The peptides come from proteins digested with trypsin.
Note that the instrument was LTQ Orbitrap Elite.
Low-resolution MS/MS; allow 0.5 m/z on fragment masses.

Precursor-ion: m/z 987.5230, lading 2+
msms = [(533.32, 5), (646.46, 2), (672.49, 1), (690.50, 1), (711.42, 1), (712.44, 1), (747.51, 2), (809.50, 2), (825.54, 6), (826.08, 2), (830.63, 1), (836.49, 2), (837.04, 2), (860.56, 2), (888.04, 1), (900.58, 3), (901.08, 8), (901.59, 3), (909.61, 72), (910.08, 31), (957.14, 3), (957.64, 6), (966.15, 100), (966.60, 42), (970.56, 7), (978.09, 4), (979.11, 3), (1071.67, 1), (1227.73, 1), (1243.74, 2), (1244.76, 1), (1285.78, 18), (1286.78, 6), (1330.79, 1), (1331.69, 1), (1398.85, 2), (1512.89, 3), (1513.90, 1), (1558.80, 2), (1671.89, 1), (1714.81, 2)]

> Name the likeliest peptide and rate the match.
[Carbamyl]-IPAHNLPTVQLGNSNDLK (fairly high, 90%)

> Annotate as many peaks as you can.
* 747.51 = y7
* 825.54 = y15^2
* 860.56 = y8
* 900.58 = y17-H2O^2
* 909.61 = y17^2
* 970.56 = y9-H2O
* 1227.73 = b11
* 1285.78 = y12
* 1286.78 = y12 M+1
* 1512.89 = y14
* 1513.90 = y14 M+1

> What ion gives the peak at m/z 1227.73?
m/z 1227.73 = b11; the first 11 residues (IPAHNLPTVQL), charge 1+.